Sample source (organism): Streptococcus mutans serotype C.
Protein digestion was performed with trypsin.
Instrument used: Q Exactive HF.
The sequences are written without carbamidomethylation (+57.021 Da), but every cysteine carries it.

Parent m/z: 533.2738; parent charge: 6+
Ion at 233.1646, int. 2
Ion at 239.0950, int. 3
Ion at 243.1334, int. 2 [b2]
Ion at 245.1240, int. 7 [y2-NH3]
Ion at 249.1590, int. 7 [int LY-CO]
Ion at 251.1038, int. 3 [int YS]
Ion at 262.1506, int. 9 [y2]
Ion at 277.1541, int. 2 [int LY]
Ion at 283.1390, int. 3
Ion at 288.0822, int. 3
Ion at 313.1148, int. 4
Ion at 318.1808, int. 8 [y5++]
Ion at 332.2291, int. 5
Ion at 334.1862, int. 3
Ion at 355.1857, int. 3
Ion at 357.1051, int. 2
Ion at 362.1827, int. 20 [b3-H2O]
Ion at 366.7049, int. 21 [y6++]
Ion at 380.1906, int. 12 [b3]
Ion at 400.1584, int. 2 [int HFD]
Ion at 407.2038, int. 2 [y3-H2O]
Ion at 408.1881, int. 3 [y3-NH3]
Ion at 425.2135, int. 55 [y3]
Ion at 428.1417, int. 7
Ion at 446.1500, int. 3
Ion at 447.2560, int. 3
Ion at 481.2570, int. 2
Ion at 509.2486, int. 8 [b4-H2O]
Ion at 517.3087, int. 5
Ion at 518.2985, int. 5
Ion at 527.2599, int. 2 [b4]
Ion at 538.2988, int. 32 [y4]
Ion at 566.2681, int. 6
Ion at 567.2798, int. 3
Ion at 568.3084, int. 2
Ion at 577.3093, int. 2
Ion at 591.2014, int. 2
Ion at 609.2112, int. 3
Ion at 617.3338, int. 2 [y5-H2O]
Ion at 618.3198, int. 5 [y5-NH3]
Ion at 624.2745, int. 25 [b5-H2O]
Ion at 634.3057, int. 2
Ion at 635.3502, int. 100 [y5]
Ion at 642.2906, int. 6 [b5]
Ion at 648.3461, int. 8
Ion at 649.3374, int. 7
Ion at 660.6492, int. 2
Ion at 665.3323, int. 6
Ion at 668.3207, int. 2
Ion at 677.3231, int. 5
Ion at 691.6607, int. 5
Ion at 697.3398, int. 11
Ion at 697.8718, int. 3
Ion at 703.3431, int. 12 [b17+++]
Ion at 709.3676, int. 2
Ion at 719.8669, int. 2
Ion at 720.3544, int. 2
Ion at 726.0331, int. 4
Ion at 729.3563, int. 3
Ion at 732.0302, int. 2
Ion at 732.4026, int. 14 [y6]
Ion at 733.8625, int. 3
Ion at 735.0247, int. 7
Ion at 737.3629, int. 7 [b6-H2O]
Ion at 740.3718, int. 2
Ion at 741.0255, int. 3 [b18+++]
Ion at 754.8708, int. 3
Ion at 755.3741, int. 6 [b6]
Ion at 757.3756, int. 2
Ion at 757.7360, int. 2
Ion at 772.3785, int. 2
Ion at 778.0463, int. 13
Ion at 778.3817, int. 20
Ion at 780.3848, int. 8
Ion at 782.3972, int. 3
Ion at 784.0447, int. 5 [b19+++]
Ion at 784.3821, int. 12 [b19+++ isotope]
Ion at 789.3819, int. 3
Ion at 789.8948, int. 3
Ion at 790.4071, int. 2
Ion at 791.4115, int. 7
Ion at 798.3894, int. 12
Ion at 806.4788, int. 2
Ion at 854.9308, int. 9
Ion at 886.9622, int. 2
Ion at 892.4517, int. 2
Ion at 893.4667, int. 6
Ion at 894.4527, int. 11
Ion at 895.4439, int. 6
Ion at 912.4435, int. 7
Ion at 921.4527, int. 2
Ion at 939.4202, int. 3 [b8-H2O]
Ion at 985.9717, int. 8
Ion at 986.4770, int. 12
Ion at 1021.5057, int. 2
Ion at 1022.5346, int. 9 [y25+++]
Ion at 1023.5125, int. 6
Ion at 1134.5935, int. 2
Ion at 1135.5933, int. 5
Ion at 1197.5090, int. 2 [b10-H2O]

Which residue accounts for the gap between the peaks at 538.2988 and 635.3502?
Spacing 97.0514 -> proline (P), residue mass 97.0528.

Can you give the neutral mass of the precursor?
Take the m/z, subtract 1.00728, multiply what remains by 6, and you get 3193.599 Da.

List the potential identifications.
1. ELHFDISDEELKHRQETIELPPLYSR | 0.99